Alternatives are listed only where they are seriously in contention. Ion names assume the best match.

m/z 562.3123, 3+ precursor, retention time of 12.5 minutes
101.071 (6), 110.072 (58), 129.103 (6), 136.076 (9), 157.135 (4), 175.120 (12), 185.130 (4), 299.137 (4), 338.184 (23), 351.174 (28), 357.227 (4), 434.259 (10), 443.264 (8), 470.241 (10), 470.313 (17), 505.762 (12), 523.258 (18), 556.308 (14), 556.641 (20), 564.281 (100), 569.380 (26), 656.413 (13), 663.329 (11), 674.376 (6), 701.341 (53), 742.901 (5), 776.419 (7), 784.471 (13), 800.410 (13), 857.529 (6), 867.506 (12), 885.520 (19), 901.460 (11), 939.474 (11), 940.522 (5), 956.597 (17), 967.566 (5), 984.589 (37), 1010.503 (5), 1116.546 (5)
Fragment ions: 175.120 (y1) | 338.184 (y2) | 564.281 (y4) | 701.341 (y5) | 351.174 (y5++) | 800.410 (y6) | 901.460 (y7) | 1116.546 (y9) | 357.227 (b3) | 470.313 (b4) | 569.380 (b5) | 656.413 (b6) | 784.471 (b7) | 885.520 (b8) | 443.264 (b8++) | 984.589 (b9) | 674.376 (b12++) | 867.506 (b8-H2O) | 434.259 (b8-H2O++) | 967.566 (b9-NH3) | 857.529 (a8) | 956.597 (a9) | 556.308 (parent-H2O+++) | 556.641 (parent-NH3+++) | 101.071 (Imm-Q) | 110.072 (Imm-H) | 136.076 (Imm-Y)
Proposed sequence: RTVLVSQTVHPEYR, probability 0.99
Mods: none
Chemical formula: C74H121N23O22
Mass error: +5.6 ppm
Bonds covered: 10 of 13
Protein's organism: Acididesulfobacillus acetoxydans
Measured neutral mass: 1683.915 Da
Stretches of unproven order: R1-V3, P11-E12

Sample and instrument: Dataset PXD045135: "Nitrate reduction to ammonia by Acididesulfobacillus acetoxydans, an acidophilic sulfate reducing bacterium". The origin of the sample is Acididesulfobacillus acetoxydans. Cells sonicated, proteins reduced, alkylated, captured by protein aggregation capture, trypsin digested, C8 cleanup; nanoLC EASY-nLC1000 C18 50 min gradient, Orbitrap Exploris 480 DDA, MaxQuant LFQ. Experimental condition: strain: DSM 29876; material: cells; medium: anoxic basal medium with glycerol and yeast extract; time: mid-exponential phase; treatment: nitrate as electron acceptor (20 mM nitrate). Digest: trypsin. Spectra from Orbitrap Exploris 480, fragmentation method HCD.